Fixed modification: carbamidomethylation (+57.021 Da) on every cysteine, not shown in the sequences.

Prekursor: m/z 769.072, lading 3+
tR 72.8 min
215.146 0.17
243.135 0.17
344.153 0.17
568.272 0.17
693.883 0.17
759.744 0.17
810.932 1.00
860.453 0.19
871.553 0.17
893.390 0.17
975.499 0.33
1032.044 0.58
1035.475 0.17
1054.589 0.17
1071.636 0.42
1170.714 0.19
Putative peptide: ELLDDVYAESVEAVQDLIKR (90%)
Mods: none
Calculated mass: 2304.1849 Da
Bond coverage: 7 of 19
Species: Mus musculus
Order not fixed by the main ion series: E1-L2, Y7-A8, E9-V11, E12-A13, V14-R20
Marked peaks: b2 = 243.135, b5-H2O = 568.272, y12(2+) = 693.883, y14(2+) = 810.932, y15(2+) = 860.453, y7 = 871.553, y17(2+) = 975.499, y18(2+) = 1032.044, y9-NH3 = 1054.589, y9 = 1071.636

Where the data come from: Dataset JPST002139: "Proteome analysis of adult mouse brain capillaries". The sample material stems from Mus musculus. The sample: time: adult. Enzyme used for proteolysis: trypsin. Note that the instrument was TripleTOF 5600.